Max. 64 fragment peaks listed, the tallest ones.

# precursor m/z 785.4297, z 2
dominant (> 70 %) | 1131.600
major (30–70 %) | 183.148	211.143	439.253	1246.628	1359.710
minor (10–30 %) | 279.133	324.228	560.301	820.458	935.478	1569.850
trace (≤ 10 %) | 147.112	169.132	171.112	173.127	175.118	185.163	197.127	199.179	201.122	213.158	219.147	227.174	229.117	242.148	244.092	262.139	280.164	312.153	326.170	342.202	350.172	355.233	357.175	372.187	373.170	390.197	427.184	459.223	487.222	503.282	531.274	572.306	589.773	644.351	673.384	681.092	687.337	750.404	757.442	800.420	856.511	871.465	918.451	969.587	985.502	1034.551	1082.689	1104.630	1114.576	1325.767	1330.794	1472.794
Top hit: PILDPVDFLGLQDK, probability 0.99
Error: -0.1 ppm
Protein match: NADPH:adrenodoxin oxidoreductase, mitochondrial (FDXR, P22570)
Taxon: Homo sapiens
Measured neutral mass: 1568.845 Da
Labelled peaks: y10 = 1131.600, a2 = 183.148, y12 = 1359.710, b2 = 211.143, b4 = 439.253, y11 = 1246.628, parent = 1569.850, y5 = 560.301, y8 = 935.478, y7 = 820.458, b3 = 324.228, y6 = 673.384, internal DPV = 312.153, y3 = 390.197, y9 = 1034.551, internal LD-CO = 201.122, internal IL-CO = 199.179, y1 = 147.112, internal PVDF = 459.223, y13 = 1472.794, internal PV-CO = 169.132, internal LD = 229.117, y4 = 503.282, y2 = 262.139, internal ILD = 342.202, internal LQD = 357.175, internal LQ = 242.148, y3-NH3 = 373.170, internal LDP = 326.170, internal QD = 244.092, internal IL = 227.174, y10-NH3 = 1114.576, y3-H2O = 372.187, internal PVDFL = 572.306, internal PV = 197.127, internal DPVD = 427.184, internal LG = 171.112, y8-NH3 = 918.451, b7 = 750.404

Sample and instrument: Source species: Homo sapiens. Enzyme: trypsin. Measurements were performed with Q Exactive as the instrument. Processing: isotope clusters collapsed and converted to charge 1; other peaks left as measured.